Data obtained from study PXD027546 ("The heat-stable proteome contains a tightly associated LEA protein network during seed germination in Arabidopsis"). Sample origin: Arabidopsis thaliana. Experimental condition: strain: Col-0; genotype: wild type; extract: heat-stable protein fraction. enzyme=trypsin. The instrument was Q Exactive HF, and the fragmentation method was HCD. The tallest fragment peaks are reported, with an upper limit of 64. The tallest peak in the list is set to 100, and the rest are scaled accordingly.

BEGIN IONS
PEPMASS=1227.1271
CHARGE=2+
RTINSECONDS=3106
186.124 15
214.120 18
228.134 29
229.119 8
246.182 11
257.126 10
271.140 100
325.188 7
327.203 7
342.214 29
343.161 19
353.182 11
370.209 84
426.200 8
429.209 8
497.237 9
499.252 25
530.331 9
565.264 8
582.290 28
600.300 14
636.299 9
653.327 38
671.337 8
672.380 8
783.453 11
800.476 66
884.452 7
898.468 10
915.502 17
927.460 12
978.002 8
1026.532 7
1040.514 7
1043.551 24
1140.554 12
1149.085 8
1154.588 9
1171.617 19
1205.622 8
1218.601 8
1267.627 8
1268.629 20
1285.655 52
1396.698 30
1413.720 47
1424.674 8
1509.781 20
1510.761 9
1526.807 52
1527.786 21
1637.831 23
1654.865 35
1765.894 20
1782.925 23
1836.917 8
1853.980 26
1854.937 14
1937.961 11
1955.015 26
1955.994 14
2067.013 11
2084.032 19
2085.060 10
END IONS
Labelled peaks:
y(2): 246.18
y(5): 530.33
y(7): 800.48
y(8): 915.50
y(9): 1043.55
y(10): 1171.62
y(11): 1285.66
y(12): 1413.72
y(13): 1526.81
y(14): 1654.87
y(15): 1782.93
y(17): 1955.02
y(17)++: 978.00
y(20)++: 1149.09
b(2): 271.14
b(3): 370.21
b(4): 499.25
b(5): 600.30
b(6): 671.34
b(8): 927.46
y(7)-NH3: 783.45
y(8)-NH3: 898.47
y(9)-NH3: 1026.53
y(10)-NH3: 1154.59
y(11)-NH3: 1268.63
y(12)-NH3: 1396.70
y(13)-NH3: 1509.78
y(14)-NH3: 1637.83
y(15)-NH3: 1765.89
y(18)-NH3: 2067.01
b(3)-NH3: 353.18
b(5)-H2O: 582.29
b(6)-H2O: 653.33
a(3): 342.21
internal NV-CO: 186.12
internal NV: 214.12
internal NI: 228.13
internal VE: 229.12
internal QQ: 257.13
internal NIV: 327.20
internal NVE: 343.16
internal TAQQ: 429.21
Candidates, best first:
  (carb)-INVETAQQLQNQQDNRGNIVK (90%)
PTMs: carbamylation on the N-terminus; Elemental formula: C100H169N35O37; Calculated mass: 2452.2419 Da; Observed mass: 2452.240 Da; Residues the ladder does not order: N15-R16, G17-I19, V20-K21